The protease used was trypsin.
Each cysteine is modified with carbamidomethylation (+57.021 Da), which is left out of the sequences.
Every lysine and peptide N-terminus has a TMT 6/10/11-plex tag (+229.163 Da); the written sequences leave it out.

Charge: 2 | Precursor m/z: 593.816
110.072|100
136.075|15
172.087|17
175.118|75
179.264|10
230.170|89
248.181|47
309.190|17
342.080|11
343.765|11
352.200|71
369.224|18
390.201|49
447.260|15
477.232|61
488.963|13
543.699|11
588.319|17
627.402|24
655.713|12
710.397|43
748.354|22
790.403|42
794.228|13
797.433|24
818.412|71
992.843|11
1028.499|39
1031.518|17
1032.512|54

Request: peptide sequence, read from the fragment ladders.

The precursor ion (m/z 593.816, charge 2+) has a neutral mass of 1185.617 Da.

y series read C-terminus first; origin at water plus a proton (19.018):
y1 175.118: +156.100 = R
y3 369.224: +194.106 = perhaps P + P
y? 710.397: +341.173 = residues left unassigned
y? 797.433: +87.036 = S
Going from the last y ion to the whole peptide (MH+): 389.19 = C(+57.02) with the terminal +229.16

b series | from N-terminus | start H+ (1.007):
b1 390.201: +389.194 = C(+57.02) with the terminal +229.16
b2 477.232: +87.031 = S
b? 818.412: +341.180 = residues left unassigned
What remains between the final b ion and the whole peptide (MH+, less water)? 350.20 = residues left unassigned

Partial sequence: CS{341.180}{194.106}R.

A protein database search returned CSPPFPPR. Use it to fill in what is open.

Gap 341.180 -> PPF (341.174)
Gap 194.106 -> PP (194.106)
The peptide's calculated mass is 1185.617 Da.

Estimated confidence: probable
Annotation: 175.118: y1; 230.170: whole tag; 352.200: y3-NH3; 369.224: y3; 390.201: b1; 477.232: b2; 710.397: y6; 797.433: y7; 818.412: b5